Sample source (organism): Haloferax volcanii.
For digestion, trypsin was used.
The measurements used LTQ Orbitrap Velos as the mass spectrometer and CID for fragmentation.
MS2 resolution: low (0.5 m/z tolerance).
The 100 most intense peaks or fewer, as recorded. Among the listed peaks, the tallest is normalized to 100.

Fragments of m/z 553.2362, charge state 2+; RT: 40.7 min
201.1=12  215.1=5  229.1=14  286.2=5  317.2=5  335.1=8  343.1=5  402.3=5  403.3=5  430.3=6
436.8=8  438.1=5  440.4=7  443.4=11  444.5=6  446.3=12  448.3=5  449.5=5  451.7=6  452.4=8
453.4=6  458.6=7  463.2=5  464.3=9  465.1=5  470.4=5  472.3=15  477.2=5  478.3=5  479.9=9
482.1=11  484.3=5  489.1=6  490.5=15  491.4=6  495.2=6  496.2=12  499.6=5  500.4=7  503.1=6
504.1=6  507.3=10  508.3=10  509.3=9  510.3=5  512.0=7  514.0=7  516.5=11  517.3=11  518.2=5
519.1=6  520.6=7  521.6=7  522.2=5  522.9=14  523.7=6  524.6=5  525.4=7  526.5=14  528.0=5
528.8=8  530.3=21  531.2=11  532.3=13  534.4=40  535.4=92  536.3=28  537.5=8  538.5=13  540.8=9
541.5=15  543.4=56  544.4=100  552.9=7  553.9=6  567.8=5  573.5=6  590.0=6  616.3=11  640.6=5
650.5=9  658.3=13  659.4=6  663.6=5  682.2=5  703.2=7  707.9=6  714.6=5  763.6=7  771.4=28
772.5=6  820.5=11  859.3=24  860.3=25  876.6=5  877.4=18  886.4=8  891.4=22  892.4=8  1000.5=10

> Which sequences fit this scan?
DIGGEADIDNS
Match confidence: confident

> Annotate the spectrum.
335.1 y3 +DNS, 448.3 y4 +I, 820.5 y8, 877.4 y9 +G, 229.1 b2 +DI, 286.2 b3 +G, 472.3 b5 +GE, 543.4 b6 +A, 658.3 b7 +D, 771.4 b8 +I, 886.4 b9 +D, 1000.5 b10 +N, 317.2 y3-H2O, 430.3 y4-H2O, 616.3 y6-H2O, 860.3 y9-NH3, 201.1 a2, 544.4 precursor-H2O^2+, 659.4 b7 isotope, 772.5 b8 isotope

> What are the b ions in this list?
b2, b3, b5, b6, b7, b8, b9 and b10.

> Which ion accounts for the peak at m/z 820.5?
The peak at m/z 820.5 belongs to y8, i.e. the last 8 residues (GEADIDNS), charge 1+.